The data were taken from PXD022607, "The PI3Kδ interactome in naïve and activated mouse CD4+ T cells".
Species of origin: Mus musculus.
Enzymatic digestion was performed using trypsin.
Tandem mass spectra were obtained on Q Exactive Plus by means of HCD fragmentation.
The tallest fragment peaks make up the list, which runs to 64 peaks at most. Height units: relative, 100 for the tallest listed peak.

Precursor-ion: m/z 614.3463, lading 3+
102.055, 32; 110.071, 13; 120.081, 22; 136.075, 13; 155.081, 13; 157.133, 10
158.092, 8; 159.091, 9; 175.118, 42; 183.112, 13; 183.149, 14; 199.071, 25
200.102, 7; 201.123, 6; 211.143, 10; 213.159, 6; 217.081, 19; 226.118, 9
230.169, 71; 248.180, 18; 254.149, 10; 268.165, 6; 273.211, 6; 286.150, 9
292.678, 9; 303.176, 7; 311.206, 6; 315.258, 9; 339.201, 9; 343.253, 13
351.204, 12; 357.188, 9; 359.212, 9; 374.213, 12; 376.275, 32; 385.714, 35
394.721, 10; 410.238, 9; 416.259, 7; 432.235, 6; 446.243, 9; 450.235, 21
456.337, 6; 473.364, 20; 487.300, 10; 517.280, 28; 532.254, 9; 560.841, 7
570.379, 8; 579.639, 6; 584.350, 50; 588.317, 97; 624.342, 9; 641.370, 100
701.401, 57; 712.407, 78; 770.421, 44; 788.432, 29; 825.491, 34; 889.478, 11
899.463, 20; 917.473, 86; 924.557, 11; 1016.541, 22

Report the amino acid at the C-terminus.
R = arginine.

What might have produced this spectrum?
* [TMT6plex]-ESAALSEVLAGPLAQR | 99%

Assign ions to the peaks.
641.370 (y6); 588.317 (b4); 917.473 (b7); 712.407 (y7); 230.169 (cleaved tag); 701.401 (b5); 584.350 (y5); 770.421 (b6-H2O); 175.118 (y1); 825.491 (y8); 102.055 (immonium E); 788.432 (b6); 517.280 (b3); 199.071 (int SE-H2O); 1016.541 (b8); 899.463 (b7-H2O); 217.081 (int SE); 183.149 (int PL-CO); 155.081 (int GP); 183.112 (int LS-H2O); 374.213 (y3); 924.557 (y9); 889.478 (a7); 487.300 (y4); 211.143 (int PL); 446.243 (b2); 286.150 (y2-NH3); 624.342 (y6-NH3); 410.238 (int PLAQ); 226.118 (int AGP); 292.678 (y5(2+)); 357.188 (y3-NH3); 339.201 (int LAGP); 359.212 (b1); 158.092 (y1-NH3); 303.176 (y2); 200.102 (int AQ); 201.123 (int LS); 268.165 (int GPL); 213.159 (int VL)

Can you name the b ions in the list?
b1, b2, b3, b4, b5, b6, b7 and b8.

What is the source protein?
Rho GTPase activating protein 4 (Arhgap4, B1AUY3), residues 117 to 132 (not unique: other genes encoding it, 1).

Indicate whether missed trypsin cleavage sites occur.
No site was missed.

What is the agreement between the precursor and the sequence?
m/z calculated: 614.3492. Resulting error: -4.7 ppm.